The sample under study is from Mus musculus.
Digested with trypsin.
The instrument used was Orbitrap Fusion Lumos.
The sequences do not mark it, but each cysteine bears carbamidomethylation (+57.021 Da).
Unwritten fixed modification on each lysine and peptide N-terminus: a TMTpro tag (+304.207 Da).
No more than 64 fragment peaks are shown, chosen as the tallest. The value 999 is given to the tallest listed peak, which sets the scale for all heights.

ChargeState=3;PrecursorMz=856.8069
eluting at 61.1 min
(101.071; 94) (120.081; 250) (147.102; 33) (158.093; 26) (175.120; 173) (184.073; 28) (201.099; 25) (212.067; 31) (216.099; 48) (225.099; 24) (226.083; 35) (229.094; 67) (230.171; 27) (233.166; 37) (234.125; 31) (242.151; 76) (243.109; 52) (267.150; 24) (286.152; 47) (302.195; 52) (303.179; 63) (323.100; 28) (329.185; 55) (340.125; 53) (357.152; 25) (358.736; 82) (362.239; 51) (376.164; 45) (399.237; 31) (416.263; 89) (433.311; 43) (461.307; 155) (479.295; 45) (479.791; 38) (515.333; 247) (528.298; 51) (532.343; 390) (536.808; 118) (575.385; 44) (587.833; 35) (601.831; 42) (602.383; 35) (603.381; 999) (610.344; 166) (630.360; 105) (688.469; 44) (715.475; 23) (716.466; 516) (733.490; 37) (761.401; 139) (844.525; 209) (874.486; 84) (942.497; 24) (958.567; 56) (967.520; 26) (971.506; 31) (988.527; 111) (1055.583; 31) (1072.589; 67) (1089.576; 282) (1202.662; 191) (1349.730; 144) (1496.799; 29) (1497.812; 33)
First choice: GVAALQNNFFITNLMDVLQR (confident, 99%)
Modifications: only the fixed ones | Formula: C109[13C]7H187N29[15N]2O32S | Intensity explained: 82%
Peaks accounted for:
  603.381 b4
  716.466 b5
  532.343 b3
  1089.576 y9
  120.081 imm F
  515.333 y4
  844.525 b6
  1202.662 y10
  175.120 y1
  461.307 b2
  1349.730 y11
  761.401 y6
  988.527 y8
  630.360 y5
  101.071 imm Q
  416.263 y3
  874.486 y7
  242.151 int(LQ)
  229.094 int(NN)
  303.179 y2
  958.567 b7
  329.185 int(ITN)
  243.109 int(QN)
  362.239 b1
  216.099 int(TN)
  286.152 y2-NH3
  376.164 int(NNF)
  575.385 a4
  688.469 a5
  433.311 a2
  601.831 y10(2+)
  1497.812 y12 13C
  399.237 y3-NH3
  1055.583 b8-NH3
  971.506 y8-NH3
  1496.799 y12
  158.093 y1-NH3
  201.099 int(NN-CO)
  357.152 int(QNN)